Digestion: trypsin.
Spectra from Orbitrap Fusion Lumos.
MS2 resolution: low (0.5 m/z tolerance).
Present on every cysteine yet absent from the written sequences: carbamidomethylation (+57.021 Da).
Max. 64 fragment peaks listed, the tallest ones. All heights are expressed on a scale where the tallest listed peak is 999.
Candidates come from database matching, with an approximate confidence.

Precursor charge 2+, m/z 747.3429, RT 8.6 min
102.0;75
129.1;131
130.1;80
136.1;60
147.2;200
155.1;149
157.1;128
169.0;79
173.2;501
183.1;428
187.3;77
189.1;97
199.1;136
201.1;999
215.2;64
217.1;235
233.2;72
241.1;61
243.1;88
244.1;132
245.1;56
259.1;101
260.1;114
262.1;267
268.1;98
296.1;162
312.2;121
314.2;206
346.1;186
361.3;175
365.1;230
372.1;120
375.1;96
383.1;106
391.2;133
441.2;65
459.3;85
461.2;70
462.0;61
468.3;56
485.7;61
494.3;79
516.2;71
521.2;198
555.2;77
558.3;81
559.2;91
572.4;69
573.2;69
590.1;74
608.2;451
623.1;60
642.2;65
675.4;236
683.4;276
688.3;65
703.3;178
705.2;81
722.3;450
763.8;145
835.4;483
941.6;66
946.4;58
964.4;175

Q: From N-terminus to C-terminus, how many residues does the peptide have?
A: A total of 13 residues.

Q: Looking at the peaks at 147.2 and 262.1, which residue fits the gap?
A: The separation is 114.9, consistent with aspartate (D) at residue mass 115.0.

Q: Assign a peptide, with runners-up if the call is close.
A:
1) EALSEELNSCVDK (99%)

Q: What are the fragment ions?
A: a1 = 102.0; y1-H2O = 129.1; y1 = 147.2; a2 = 173.2; b2-H2O = 183.1; b2 = 201.1; y2-H2O = 244.1; y2 = 262.1; b3-H2O = 296.1; b3 = 314.2; y3 = 361.3; b4-H2O = 383.1; y4 = 521.2; y5 = 608.2; y6 = 722.3; y7 = 835.4; y8-H2O = 946.4; y8 = 964.4

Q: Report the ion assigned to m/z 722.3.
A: The peak at m/z 722.3 belongs to y6, i.e. the last 6 residues (NSCVDK), charge 1+.

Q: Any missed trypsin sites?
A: The peptide contains none.

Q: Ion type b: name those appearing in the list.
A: b2 and b3.